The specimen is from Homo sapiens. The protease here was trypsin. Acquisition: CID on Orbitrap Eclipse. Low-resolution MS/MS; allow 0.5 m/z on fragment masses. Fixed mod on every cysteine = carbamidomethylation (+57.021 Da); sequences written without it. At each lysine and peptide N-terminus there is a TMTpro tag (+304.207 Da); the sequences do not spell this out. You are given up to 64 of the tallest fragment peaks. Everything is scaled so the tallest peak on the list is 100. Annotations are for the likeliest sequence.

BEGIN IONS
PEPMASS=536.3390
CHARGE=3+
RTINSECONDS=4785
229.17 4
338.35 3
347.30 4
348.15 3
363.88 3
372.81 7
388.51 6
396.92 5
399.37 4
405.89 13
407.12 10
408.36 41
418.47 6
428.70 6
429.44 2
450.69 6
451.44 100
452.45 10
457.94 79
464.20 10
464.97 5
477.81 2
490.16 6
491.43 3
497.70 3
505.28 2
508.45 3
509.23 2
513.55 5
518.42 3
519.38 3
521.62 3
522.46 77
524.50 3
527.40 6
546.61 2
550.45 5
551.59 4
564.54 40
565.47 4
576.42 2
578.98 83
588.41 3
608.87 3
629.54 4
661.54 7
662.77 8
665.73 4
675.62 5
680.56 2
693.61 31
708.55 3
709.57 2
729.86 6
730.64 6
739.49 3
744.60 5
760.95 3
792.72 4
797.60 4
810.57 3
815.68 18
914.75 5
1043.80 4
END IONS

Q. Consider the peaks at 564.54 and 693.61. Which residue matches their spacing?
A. The step is 129.07; glutamate (E) has residue mass 129.04 and matches it.

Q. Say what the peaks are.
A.
* 408.36 = b6++
* 418.47 = b1
* 451.44 = y1
* 452.45 = y1 isotope
* 457.94 = b7++
* 522.46 = b8++
* 564.54 = y2
* 565.47 = y2 isotope
* 576.42 = b3
* 578.98 = b9++
* 675.62 = y3-H2O
* 693.61 = y3
* 744.60 = b5
* 792.72 = y4
* 797.60 = b6-H2O
* 815.68 = b6
* 914.75 = b7
* 1043.80 = b8

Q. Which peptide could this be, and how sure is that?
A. LTGPAAVELK
Reliability: 0.99

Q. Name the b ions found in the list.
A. b1, b3, b5, b6, b7, b8 and b9.

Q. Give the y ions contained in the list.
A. y1, y2, y3 and y4.